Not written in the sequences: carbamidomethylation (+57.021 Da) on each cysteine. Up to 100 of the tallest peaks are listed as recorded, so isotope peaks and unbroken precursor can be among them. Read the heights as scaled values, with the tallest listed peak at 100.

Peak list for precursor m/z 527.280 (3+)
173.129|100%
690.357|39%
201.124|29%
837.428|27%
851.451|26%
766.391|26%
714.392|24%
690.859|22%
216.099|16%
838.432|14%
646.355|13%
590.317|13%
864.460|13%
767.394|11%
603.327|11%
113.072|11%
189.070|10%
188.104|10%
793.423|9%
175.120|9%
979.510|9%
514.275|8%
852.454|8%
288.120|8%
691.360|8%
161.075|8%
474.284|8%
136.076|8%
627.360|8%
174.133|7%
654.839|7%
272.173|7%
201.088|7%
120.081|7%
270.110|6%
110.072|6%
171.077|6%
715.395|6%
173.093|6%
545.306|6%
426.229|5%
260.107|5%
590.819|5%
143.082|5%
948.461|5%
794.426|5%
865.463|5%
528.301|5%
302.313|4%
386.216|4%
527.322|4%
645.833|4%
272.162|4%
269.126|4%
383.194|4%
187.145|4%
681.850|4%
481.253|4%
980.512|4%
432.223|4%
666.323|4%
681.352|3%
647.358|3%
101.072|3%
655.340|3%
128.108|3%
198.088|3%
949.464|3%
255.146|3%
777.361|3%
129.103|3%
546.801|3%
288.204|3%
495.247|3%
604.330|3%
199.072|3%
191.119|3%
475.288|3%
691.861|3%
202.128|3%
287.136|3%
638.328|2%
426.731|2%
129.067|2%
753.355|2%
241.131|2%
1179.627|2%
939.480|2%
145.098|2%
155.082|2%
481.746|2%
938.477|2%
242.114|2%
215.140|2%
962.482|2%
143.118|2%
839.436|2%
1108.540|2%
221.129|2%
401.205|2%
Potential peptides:
  SLAESLQHSIQNPR - 0.99
Monoisotopic mass: 1578.8114 Da | Matched intensity: 57% | Bonds covered: 12 of 13 | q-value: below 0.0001 | Organism: Bos taurus | Order not shown by the fragments: S1-L2
Explained peaks:
a2 173.129
y12++ 690.357
b2 201.124
y7 851.451
y6 714.392
y12++ M+1 690.859
y10++ 590.317
y1 175.120
y8 979.510
y4 514.275
y7 M+1 852.454
int AES 288.120
y12++ M+2 691.360
y5 627.360
a2 M+1 174.133
b12++ 654.839
y2 272.173
int AE 201.088
int AES-H2O 270.110
imm H 110.072
y6 M+1 715.395
int AE-CO 173.093
y7++ 426.229
y10++ M+1 590.819
y3 386.216
b12-H2O++ 645.833
b3 272.162
b4-H2O 383.194
y12-NH3++ 681.850
y8-H2O++ 481.253
y8 M+1 980.512
y12-H2O++ 681.352
imm Q 101.072
b12++ M+1 655.340
y2-NH3 255.146
y9++ 546.801
y12++ M+3 691.861
b2 M+1 202.128
y7++ M+1 426.731
y10 1179.627
y8-NH3++ 481.746
y8-NH3 962.482
b4 401.205

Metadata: Derived from Bos taurus. Sample conditions: material: in vitro matured oocytes (pool of 200). Digestion: trypsin. Data were collected on Q Exactive.